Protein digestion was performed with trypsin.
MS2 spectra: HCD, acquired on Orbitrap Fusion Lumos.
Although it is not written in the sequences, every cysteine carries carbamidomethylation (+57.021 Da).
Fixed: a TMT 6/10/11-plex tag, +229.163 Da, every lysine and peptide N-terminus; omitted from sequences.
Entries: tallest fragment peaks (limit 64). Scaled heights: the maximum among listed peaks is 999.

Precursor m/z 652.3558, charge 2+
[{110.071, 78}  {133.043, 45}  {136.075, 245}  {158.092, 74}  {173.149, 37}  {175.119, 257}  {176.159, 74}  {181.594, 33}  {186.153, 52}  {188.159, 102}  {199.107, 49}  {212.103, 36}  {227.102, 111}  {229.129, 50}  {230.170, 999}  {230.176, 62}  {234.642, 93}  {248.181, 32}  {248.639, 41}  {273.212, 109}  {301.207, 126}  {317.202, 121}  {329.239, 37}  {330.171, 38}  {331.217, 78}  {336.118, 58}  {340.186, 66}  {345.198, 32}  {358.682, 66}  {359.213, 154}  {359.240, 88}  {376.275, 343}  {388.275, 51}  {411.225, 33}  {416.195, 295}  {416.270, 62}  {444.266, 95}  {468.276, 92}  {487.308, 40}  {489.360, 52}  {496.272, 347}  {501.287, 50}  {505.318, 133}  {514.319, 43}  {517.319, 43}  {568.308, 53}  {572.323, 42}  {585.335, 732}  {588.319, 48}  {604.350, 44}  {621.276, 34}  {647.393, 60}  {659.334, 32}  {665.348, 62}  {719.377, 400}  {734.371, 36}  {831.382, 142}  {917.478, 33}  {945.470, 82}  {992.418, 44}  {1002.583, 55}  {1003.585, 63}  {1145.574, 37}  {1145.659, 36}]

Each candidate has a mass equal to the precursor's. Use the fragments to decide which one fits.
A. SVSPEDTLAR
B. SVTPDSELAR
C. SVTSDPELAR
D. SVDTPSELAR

C fits best.

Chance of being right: 0.99
Matched peaks: {"y1-NH3": 158.092, "y1": 175.119, "y2-NH3": 229.129, "cleaved tag": 230.170, "b1": 317.202, "int(PEL)": 340.186, "y3": 359.240, "a2": 388.275, "int(PELA)": 411.225, "b2": 416.270, "b3": 517.319, "y5-NH3": 568.308, "y5": 585.335, "b4": 604.350, "b5": 719.377, "a7": 917.478, "b7": 945.470}